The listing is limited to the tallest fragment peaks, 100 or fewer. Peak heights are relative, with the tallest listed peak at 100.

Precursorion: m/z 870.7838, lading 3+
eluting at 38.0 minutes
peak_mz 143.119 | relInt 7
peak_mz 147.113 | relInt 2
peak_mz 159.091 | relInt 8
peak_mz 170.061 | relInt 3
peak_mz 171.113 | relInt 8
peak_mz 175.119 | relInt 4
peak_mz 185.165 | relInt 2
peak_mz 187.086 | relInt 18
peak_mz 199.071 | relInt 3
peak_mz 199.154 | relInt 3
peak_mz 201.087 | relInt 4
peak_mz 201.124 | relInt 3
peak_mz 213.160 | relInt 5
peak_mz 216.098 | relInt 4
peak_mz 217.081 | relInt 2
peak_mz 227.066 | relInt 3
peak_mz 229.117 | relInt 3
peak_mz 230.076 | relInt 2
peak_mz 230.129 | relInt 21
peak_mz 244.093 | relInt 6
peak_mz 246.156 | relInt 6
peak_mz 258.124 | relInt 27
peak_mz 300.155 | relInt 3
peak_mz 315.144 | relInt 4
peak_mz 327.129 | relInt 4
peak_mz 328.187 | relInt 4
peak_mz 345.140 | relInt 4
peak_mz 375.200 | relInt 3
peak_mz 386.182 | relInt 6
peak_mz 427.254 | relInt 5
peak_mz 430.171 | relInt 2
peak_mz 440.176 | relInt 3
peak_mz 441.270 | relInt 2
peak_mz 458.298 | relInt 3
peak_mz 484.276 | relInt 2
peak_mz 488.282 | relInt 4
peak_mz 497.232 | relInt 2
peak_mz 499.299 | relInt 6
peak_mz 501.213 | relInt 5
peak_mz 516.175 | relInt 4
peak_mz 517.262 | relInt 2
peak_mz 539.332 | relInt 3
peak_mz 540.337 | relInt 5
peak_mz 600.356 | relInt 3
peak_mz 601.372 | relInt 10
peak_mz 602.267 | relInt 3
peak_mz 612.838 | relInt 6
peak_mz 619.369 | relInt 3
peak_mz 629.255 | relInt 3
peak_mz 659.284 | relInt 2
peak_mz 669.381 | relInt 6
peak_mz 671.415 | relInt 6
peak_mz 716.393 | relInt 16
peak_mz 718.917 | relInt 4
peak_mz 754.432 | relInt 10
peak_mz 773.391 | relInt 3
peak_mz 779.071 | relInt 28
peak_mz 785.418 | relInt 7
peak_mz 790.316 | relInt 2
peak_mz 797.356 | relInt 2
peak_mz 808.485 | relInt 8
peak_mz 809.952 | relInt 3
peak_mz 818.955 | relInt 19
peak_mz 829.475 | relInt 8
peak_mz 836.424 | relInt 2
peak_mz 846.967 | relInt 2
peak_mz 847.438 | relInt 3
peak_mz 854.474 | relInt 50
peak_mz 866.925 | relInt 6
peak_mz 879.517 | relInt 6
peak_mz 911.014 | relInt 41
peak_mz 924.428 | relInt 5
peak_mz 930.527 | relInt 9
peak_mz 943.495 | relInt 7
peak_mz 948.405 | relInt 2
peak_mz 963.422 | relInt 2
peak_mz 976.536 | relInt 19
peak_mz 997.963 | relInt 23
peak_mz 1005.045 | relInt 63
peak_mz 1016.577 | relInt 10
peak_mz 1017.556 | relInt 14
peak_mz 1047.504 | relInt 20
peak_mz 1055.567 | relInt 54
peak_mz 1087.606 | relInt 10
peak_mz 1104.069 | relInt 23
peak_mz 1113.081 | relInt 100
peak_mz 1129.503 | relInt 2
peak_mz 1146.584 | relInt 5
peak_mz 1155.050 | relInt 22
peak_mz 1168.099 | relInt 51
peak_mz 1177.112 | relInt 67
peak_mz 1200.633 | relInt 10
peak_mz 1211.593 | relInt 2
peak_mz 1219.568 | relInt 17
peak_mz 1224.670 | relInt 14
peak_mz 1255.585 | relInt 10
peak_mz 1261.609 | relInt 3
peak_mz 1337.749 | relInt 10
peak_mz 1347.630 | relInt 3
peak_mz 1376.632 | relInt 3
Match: AWQDTGMLAEAVLHAHAHGRPTLK
Match confidence: 99%
Alternatives: n/a
Molecular formula: C115H180N36O32S | Monoisotopic mass: 2609.3285 Da | Share of listed intensity explained: 68% | Cleavages seen: 19 of 23 | Neutral mass: 2609.330 Da | Order taken from the database: A1-W2, G19-R20, P21-L23
Peak annotations: 147.113 is y1 | 458.298 is y4 | 671.415 is y6 | 808.485 is y7 | 879.517 is y8 | 1016.577 is y9 | 1087.606 is y10 | 1224.670 is y11 | 612.838 is y11++ | 1337.749 is y12 | 669.381 is y12++ | 718.917 is y13++ | 754.432 is y14++ | 818.955 is y15++ | 854.474 is y16++ | 911.014 is y17++ | 976.536 is y18++ | 1005.045 is y19++ | 1055.567 is y20++ | 1113.081 is y21++ | 1177.112 is y22++ | 258.124 is b2 | 386.182 is b3 | 501.213 is b4 | 659.284 is b6 | 790.316 is b7 | 441.270 is y4-NH3 | 809.952 is y15-H2O++ | 1104.069 is y21-H2O++ | 1168.099 is y22-H2O++ | 1255.585 is b12-H2O | 230.129 is a2 | 143.119 is internal AV-CO | 171.113 is internal AV | 185.165 is internal VL-CO | 199.071 is internal DT-H2O | 201.087 is internal AE | 213.160 is internal VL | 216.098 is internal QD-CO | 217.081 is internal DT | 244.093 is internal QD | 300.155 is internal EAV | 315.144 is internal WQ | 327.129 is internal QDT-H2O | 345.140 is internal QDT | 430.171 is internal WQD | 159.091 is Imm-W

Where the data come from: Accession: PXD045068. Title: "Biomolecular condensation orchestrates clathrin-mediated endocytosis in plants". Material from Arabidopsis thaliana was analysed. Sample details: strain: PSB-D; material: cell suspension culture. Protease: trypsin. The data come from Q Exactive.